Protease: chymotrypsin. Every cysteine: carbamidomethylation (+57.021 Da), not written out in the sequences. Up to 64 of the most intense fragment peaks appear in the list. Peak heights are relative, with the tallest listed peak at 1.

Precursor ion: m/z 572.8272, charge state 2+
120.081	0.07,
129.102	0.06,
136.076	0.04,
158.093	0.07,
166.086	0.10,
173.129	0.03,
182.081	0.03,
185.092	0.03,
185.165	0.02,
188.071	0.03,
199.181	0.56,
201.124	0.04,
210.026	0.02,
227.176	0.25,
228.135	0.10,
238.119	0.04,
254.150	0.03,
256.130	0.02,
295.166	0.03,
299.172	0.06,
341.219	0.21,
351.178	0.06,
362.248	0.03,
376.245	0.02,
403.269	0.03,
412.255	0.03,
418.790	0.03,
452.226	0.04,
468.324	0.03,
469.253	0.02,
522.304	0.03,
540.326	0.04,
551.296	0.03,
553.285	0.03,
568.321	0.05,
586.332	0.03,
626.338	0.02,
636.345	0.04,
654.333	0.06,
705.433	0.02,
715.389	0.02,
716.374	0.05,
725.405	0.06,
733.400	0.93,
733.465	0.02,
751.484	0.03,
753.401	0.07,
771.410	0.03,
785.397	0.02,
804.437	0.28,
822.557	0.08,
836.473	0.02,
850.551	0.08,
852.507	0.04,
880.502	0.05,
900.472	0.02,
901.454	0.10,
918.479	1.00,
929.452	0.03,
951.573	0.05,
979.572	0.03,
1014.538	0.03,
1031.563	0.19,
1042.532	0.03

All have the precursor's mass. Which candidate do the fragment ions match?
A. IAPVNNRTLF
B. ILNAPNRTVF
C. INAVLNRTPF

B fits best. Matched b and y ions stand at 3 for A, 12 for B and 5 for C.

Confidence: very high
Peak assignments:
m/z 166.086: y1 +F
m/z 522.304: y4 +RTV
m/z 636.345: y5 +N
m/z 733.400: y6 +P
m/z 804.437: y7 +A
m/z 918.479: y8 +N
m/z 1031.563: y9 +L
m/z 227.176: b2 +IL
m/z 341.219: b3 +N
m/z 412.255: b4 +A
m/z 880.502: b8
m/z 979.572: b9 +V
m/z 715.389: y6-H2O
m/z 716.374: y6-NH3
m/z 900.472: y8-H2O
m/z 901.454: y8-NH3
m/z 1014.538: y9-NH3
m/z 199.181: a2
m/z 852.507: a8
m/z 951.573: a9
m/z 173.129: int TV-CO
m/z 201.124: int TV
m/z 228.135: int LN
m/z 299.172: int LNA
m/z 469.253: int PNRT
m/z 568.321: int PNRTV
m/z 120.081: Imm-F